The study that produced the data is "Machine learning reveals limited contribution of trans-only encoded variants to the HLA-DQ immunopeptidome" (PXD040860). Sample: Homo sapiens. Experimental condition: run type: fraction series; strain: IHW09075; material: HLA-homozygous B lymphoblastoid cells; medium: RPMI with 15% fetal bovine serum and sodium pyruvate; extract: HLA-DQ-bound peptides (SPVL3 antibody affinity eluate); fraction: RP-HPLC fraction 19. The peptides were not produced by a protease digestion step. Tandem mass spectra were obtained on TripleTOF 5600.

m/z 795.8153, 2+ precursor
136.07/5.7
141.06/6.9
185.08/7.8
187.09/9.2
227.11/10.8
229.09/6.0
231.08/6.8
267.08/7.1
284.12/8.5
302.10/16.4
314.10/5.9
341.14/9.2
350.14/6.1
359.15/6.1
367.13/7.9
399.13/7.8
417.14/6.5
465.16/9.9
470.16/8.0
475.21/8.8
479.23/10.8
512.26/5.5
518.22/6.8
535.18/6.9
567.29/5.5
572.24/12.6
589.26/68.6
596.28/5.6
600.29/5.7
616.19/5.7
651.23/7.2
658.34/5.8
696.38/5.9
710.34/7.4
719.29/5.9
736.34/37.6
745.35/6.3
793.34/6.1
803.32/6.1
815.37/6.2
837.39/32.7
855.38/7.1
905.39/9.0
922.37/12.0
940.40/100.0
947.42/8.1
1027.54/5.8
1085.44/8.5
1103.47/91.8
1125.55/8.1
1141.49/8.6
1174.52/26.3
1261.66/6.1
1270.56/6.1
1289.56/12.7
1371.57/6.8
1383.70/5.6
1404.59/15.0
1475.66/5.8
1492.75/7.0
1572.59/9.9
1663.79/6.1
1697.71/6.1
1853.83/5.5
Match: GEDDAYCTFPSRDD
Reliability: very high, 99%
PTMs: none
Formula: C65H91N17O28S
Calculated mass: 1589.5940 Da
Precursor mass error: +13.8 ppm
Intensity explained: 60%
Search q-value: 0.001
From protein: Interleukin-2 receptor subunit beta (IL2RB, P14784)
Taxon: Homo sapiens
Annotation: 589.26 y5, 736.34 y6, 837.39 y7, 940.40 y8, 1103.47 y9, 1174.52 y10, 1289.56 y11, 1404.59 y12, 302.10 b3, 417.14 b4, 651.23 b6, 572.24 y5-NH3, 719.29 y6-NH3, 922.37 y8-H2O, 1085.44 y9-H2O, 399.13 b4-H2O, 470.16 b5-H2O, 267.08 int YC, 350.14 int DAY